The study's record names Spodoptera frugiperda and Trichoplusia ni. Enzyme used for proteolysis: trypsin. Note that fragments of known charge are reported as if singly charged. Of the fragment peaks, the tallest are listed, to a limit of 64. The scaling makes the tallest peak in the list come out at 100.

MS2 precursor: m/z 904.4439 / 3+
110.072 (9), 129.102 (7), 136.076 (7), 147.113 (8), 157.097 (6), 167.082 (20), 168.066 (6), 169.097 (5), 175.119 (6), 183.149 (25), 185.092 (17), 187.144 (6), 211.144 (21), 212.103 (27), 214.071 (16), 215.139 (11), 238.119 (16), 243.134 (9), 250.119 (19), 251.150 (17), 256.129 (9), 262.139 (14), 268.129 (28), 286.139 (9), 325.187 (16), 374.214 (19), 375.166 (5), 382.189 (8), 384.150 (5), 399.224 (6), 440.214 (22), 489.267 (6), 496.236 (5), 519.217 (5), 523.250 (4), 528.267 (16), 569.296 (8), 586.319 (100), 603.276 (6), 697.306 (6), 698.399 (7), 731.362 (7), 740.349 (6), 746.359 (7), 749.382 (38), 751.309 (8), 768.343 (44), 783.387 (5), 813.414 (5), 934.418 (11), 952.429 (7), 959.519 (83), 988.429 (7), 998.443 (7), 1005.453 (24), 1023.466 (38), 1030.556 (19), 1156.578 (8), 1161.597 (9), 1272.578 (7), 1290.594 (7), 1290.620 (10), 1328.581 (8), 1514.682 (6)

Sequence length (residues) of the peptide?
25 residues in total.

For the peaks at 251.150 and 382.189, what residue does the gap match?
Spacing 131.039 -> methionine (M), residue mass 131.040.

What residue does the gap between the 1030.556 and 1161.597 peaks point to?
Gap of 131.041 observed, consistent with residue mass 131.040 for methionine (M).

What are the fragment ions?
{"y1 +K": 147.11, "y2 +D": 262.14, "y4 +NI": 489.27, "y5 +P": 586.32, "y6 +Y": 749.38, "y8 +PI": 959.52, "y9 +A": 1030.56, "y10 +M": 1161.60, "b2 +LH": 251.15, "b3 +M": 382.19, "b4 +N": 496.24, "b6 +SN": 697.31, "b7 +A": 768.34, "b9 +PS": 952.43, "b10 +A": 1023.47, "y1-H2O": 129.10, "y5-NH3": 569.30, "b9-H2O": 934.42, "b10-H2O": 1005.45, "b13-H2O": 1290.59, "a7": 740.35, "int(PS-CO)": 157.10, "int(PS-H2O)": 167.08, "int(AP)": 169.10, "int(PI-CO)": 183.15, "int(PS)": 185.09, "int(TL-CO)": 187.14, "int(PI)": 211.14, "int(PN)": 212.10, "int(TL)": 215.14, "int(APS-H2O)": 238.12, "int(LE)": 243.13, "int(APS)": 256.13, "int(PST-H2O)": 268.13, "int(PST)": 286.14, "int(PNI)": 325.19, "int(YPN)": 375.17, "int(PSTL)": 399.22, "int(PNID)": 440.21, "int(PSTLE)": 528.27, "imm. H": 110.07, "imm. Y": 136.08}

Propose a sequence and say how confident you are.
LHMNSNAPSAPSTLEMAPIYPNIDK (0.99)

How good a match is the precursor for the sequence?
We calculate m/z 904.4438, so the error is +0.1 ppm.

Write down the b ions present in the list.
b2, b3, b4, b6, b7, b9 and b10.

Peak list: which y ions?
y1, y2, y4, y5, y6, y8, y9 and y10.